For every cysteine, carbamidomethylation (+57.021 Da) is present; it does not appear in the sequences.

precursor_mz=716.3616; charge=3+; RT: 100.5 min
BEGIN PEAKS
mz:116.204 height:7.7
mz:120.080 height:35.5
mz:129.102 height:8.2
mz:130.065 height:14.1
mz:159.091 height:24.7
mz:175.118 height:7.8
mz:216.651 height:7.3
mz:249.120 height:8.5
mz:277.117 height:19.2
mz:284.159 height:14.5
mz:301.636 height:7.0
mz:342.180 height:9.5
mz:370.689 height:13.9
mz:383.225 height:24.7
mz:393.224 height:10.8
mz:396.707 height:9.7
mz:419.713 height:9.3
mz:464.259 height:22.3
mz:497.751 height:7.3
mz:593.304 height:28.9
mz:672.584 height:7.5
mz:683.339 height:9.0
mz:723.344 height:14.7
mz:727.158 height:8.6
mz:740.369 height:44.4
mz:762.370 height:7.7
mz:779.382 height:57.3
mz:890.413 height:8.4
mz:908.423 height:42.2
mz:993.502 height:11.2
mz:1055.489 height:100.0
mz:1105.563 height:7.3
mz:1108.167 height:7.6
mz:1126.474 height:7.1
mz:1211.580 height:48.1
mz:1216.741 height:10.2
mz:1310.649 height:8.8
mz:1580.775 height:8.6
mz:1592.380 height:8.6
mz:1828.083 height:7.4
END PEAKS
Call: [+42.0106]-QIVWNGPVGVFEWEAFAR (0.99)
Mods: acetylation on the N-terminus
Chemical formula: C103H143N25O26
Calculated monoisotopic mass: 2146.0636 Da
Error: -0.3 ppm
Intensity explained: 74%
Bonds covered: 13 of 17
Protein match: Phosphoglycerate kinase 1 (PGK1, P00558)
Protein's organism: Homo sapiens
Residues the ladder does not order: Q1-I2, W4-G6, F16-A17
Peak assignments: {"y1": 175.118, "y3": 393.224, "y4": 464.259, "y5": 593.304, "y6": 779.382, "y7": 908.423, "y8": 1055.489, "y10": 1211.580, "y11": 1310.649, "b2": 284.159, "b3": 383.225, "b6": 740.369, "b9": 993.502, "y7-H2O": 890.413, "b6-NH3": 723.344, "internal FE-CO": 249.120, "internal FE": 277.117, "imm. F": 120.080, "imm. W": 159.091}

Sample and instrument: Species of origin: Homo sapiens. The protein sample was treated with trypsin for digestion. Fragmentation mode: HCD.